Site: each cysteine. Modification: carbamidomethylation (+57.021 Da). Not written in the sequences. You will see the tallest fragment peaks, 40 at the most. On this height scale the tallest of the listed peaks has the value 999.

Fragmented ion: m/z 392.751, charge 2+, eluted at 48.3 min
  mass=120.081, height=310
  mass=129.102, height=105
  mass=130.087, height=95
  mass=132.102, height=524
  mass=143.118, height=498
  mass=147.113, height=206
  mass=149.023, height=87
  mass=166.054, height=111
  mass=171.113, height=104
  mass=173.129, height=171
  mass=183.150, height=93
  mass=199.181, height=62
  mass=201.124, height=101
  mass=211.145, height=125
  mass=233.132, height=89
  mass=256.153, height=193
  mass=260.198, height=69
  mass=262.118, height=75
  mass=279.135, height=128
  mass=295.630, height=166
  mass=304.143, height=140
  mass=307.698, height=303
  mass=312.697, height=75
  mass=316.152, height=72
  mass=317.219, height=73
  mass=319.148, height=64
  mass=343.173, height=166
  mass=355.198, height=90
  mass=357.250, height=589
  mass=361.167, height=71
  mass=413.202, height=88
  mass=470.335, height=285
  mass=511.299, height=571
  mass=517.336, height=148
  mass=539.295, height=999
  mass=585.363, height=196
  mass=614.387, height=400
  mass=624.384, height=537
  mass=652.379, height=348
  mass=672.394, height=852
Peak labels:
- y1-H2O+, 129.102
- y1-NH3+, 130.087
- a2+, 143.118
- y1+, 147.113
- b2+, 171.113
- y2+, 260.198
- y6++, 307.698
- y3+, 317.219
- b4+, 355.198
- y5+, 517.336
- y6+, 614.387
First choice: AVPSLGIK
Estimated confidence: firm, 99%
Cleavages seen: 6 of 7; Observed mass: 783.487 Da; Residues the ladder does not order: A1-V2

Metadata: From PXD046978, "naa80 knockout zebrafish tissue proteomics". Material from Danio rerio was analysed. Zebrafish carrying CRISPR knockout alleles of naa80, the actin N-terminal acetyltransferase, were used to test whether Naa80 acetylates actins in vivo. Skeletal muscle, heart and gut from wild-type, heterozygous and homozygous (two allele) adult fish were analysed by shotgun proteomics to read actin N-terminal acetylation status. Sample details: material: gut; genotype: wild type. The protease used was trypsin. Note that the data were acquired on Orbitrap Exploris 480 with HCD fragmentation.